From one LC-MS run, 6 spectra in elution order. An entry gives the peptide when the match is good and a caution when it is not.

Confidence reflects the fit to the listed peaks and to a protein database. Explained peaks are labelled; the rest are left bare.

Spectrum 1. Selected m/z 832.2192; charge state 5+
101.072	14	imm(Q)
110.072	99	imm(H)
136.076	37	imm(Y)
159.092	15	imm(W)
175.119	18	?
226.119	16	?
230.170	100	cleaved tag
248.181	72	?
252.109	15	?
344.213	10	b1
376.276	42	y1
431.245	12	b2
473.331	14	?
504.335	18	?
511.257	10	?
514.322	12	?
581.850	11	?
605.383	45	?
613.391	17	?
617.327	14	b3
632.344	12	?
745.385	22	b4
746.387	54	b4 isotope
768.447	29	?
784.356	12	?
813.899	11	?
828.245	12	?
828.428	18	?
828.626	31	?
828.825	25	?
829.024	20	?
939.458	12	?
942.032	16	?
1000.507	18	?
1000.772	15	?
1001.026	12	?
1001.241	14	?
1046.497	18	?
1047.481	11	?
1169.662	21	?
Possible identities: {"[TMT6plex]-NSWQEGDTYTC[Carbamidomethyl]VVM[Oxidation]HEALHNHYTQK[TMT6plex]STSK[TMT6plex] picked at isotope +2": "40%", "something unlisted": "60%"}
Precursor neutral mass: 4156.060 Da (M+2 peak)

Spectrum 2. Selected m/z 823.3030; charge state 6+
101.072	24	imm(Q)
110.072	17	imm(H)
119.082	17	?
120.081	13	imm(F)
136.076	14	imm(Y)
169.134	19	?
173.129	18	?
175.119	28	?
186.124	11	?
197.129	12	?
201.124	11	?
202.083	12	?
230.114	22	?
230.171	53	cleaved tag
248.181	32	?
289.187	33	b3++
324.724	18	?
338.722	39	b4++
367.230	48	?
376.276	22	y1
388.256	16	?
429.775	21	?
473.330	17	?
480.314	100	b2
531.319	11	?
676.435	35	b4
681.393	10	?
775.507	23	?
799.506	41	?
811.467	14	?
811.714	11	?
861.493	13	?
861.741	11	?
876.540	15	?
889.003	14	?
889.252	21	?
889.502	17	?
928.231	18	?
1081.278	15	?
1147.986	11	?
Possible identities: {"[TMT6plex]-IHPVSTM[Oxidation]VK[TMT6plex]GMYGIENEVFLSLPC[Carbamidomethyl]ILNARGLTSVINQK[TMT6plex] picked at isotope +2": "25%", "[TMT6plex]-IHPVSTMVK[TMT6plex]GM[Oxidation]YGIENEVFLSLPC[Carbamidomethyl]ILNARGLTSVINQK[TMT6plex] picked at isotope +2": "20%", "something unlisted": "55%"}
Precursor neutral mass: 4933.774 Da (M+2 peak)

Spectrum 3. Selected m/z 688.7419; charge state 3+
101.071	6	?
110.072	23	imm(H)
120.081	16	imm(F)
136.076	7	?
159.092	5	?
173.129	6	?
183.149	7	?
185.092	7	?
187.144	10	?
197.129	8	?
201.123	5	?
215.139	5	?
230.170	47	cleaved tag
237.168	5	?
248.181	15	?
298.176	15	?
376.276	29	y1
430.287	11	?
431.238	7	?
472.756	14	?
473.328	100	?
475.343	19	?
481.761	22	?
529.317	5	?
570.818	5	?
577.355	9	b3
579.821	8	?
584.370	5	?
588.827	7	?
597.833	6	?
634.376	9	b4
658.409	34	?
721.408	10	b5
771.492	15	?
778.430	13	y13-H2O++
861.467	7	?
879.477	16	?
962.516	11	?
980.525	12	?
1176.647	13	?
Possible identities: {"[TMT6plex]-LFSGSNTLHLVSTTK[TMT6plex] picked at isotope +1": "40%", "something unlisted": "60%"}
Precursor neutral mass: 2063.204 Da (M+1 peak)

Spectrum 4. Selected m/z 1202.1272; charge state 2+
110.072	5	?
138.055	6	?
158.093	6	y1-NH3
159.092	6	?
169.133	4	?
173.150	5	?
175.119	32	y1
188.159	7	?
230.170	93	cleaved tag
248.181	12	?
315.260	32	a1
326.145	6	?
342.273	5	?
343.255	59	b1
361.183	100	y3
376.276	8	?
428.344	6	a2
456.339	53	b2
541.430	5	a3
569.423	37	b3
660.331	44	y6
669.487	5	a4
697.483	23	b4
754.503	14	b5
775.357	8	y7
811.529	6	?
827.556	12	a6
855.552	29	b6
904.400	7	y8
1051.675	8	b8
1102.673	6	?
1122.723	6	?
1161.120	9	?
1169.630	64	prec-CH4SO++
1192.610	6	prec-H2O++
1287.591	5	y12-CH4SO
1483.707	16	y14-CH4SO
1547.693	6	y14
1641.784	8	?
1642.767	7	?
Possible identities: {"[TMT6plex]-ILLQGTPVAQM[Oxidation]TEDAIDGER picked at isotope +1": "99%"}
Intensity explained: 86%
Backbone bonds with an ion: 12 of 19
Precursor neutral mass: 2402.240 Da (M+1 peak)

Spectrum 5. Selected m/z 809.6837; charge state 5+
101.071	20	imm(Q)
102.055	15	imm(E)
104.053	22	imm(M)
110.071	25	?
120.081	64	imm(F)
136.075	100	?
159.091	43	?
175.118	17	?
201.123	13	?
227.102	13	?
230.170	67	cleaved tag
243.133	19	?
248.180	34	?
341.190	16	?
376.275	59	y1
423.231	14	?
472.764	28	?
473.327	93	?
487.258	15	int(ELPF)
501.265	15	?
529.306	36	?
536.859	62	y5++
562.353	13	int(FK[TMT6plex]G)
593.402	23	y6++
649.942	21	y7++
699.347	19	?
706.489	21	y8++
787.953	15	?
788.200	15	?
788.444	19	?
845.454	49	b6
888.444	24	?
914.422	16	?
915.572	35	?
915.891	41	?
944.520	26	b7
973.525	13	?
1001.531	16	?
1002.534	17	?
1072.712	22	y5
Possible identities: {"[TMT6plex]-VAESTQVLELPFK[TMT6plex]GDDITMVLILPK[TMT6plex]LEK[TMT6plex] picked at isotope +1": "90%"}
Intensity explained: 42%
Backbone bonds with an ion: 7 of 27
Precursor neutral mass: 4043.382 Da (M+1 peak)

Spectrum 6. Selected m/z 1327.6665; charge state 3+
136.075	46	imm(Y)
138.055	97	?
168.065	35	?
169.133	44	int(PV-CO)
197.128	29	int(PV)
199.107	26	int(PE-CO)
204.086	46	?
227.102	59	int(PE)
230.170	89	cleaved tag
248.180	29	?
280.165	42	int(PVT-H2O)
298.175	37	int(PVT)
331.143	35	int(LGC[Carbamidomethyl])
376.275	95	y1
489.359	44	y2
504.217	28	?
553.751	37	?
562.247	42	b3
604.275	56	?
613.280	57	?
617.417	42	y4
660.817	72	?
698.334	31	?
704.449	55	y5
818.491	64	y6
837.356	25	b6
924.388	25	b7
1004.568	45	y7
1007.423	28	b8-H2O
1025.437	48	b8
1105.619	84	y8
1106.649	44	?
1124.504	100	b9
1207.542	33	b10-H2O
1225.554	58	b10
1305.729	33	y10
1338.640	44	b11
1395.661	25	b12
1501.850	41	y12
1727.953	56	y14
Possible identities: {"[TMT6plex]-C[Carbamidomethyl]GDTSSSTVTLGC[Carbamidomethyl]LVSSYM[Oxidation]PEPVTVTWNSGALK[TMT6plex] picked at isotope +2": "98%"}
Intensity explained: 72%
Backbone bonds with an ion: 18 of 32
Precursor neutral mass: 3979.978 Da (M+2 peak)

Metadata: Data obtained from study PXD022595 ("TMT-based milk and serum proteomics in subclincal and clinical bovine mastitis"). The sample derives from Bos taurus. Naturally occurring bovine mastitis was studied by quantifying milk and serum proteome changes in healthy cows, cows with subclinical mastitis and cows with clinical mastitis. Samples from individual cows were TMT sixplex labelled together with a pooled internal standard and analysed by shotgun LC-MS/MS; these runs are the serum sets. BCA protein assay; 35 µg protein reduced (DTT), alkylated (IAA), acetone-precipitated, trypsin-digested; TMT sixplex labelling with pooled internal standard; DDA LC-MS/MS on Q Exactive. Sample details: material: serum. Peptides were produced with trypsin as the protease. The mass spectrometer was Q Exactive.